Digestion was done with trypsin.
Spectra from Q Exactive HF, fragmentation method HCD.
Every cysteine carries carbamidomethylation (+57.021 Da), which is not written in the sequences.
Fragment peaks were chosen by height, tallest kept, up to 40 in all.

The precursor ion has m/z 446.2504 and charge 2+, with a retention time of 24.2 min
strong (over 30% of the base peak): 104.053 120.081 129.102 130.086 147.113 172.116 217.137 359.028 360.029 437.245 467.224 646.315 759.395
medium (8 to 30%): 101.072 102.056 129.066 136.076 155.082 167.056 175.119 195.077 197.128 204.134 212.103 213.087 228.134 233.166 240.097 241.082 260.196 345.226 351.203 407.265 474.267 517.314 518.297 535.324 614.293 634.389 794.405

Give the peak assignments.
147.113,y1 +K
260.196,y2 +I
407.265,y3 +F
535.324,y4 +Q
634.389,y5 +V
129.102,y1-H2O
130.086,y1-NH3
517.314,y4-H2O
518.297,y4-NH3
240.097,b2-H2O
241.082,b2-NH3
467.224,b4-H2O
614.293,b5-H2O
101.072,a1
437.245,prec-H2O²⁺
102.056,imm(E)
120.081,imm(F)

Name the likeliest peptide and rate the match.
QEVQFIK (confidence 99%)

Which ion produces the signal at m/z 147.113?
m/z: 147.113 | Ion: y1 | Description: the last residue (K), charge 1+

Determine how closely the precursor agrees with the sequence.
Referenced to the computed m/z of 446.2504, the error is +0.1 ppm.